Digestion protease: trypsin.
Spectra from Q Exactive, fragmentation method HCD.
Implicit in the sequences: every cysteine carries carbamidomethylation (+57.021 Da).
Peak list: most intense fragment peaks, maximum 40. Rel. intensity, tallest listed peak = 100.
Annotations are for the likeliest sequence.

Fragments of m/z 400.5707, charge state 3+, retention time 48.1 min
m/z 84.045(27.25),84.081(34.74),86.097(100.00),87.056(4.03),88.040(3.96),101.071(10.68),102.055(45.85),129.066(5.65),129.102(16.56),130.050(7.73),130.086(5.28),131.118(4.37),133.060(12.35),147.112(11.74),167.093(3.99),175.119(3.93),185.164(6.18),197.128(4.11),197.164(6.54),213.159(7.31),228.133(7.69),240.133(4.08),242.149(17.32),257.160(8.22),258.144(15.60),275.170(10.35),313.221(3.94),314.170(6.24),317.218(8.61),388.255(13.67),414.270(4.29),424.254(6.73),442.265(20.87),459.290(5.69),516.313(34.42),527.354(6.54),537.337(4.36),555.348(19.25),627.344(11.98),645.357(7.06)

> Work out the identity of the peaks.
[(147.112, "y1 +K"), (275.170, "y2 +Q"), (388.255, "y3 +L"), (459.290, "y4 +A"), (516.313, "y5 +G"), (645.357, "y6 +E"), (313.221, "b3 +KLA"), (442.265, "b4 +E"), (555.348, "b5 +L"), (129.102, "y1-H2O"), (130.086, "y1-NH3"), (257.160, "y2-H2O"), (258.144, "y2-NH3"), (627.344, "y6-H2O"), (424.254, "b4-H2O"), (537.337, "b5-H2O"), (414.270, "a4"), (527.354, "a5"), (129.066, "internal-GA"), (242.149, "internal-LQ"), (314.170, "internal-LAE"), (84.045, "immonium E-H2O"), (84.081, "immonium K-NH3"), (86.097, "immonium L/I"), (101.071, "immonium Q"), (102.055, "immonium E")]

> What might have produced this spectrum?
{"KLAELEGALQK": "99%"}

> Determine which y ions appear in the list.
y1, y2, y3, y4, y5 and y6.